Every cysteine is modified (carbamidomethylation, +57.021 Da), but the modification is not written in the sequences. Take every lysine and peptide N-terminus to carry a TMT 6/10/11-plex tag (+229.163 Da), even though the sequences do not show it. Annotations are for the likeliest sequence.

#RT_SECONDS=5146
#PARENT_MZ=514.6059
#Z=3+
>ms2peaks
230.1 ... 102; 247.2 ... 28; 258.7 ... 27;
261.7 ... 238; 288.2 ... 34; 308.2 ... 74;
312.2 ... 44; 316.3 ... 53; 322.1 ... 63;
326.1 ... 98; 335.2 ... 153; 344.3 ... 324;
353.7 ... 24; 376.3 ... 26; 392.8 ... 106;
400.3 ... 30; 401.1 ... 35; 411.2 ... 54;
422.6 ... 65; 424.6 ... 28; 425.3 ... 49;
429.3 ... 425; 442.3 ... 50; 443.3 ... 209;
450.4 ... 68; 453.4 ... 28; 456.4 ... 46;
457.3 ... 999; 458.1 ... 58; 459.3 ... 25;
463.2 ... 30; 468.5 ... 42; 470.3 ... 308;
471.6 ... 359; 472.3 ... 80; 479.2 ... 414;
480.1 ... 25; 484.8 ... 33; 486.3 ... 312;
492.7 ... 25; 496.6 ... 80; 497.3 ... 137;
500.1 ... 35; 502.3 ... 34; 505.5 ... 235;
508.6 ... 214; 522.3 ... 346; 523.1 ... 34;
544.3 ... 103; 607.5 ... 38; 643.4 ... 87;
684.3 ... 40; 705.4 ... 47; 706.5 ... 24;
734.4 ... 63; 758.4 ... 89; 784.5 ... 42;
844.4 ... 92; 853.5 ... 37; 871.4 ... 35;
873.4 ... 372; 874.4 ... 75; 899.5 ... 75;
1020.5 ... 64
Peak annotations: 312.2: y(2) | 425.3: y(3) | 522.3: y(4) | 261.7: y(4)^2+ | 335.2: y(5)^2+ | 784.5: y(6) | 392.8: y(6)^2+ | 899.5: y(7) | 450.4: y(7)^2+ | 544.3: b(2) | 643.4: b(3) | 758.4: b(4) | 873.4: b(5) | 1020.5: b(6) | 684.3: b(9)^2+ | 508.6: p-H2O^3+ | 523.1: y(4) isotope | 874.4: b(5) isotope
Candidate: QWVDDFPLHR, almost certain, 99%
Mods: only the fixed ones | Formula: C69[13C]4H105N18[15N]O18 | Precursor mass error: -2.0 ppm | Share of listed intensity explained: 29% | Protein match: Krev interaction trapped protein 1 (KRIT1, O00522) | Location: 285-294 | Protein's organism: Homo sapiens | Residues the ladder does not order: Q1-W2

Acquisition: Taxon: Homo sapiens. Recorded for this sample: fraction: 5. Proteins were cut into peptides with trypsin. Note that the data were acquired on Orbitrap Fusion Lumos with CID fragmentation. MS2 resolution: low (0.5 m/z tolerance).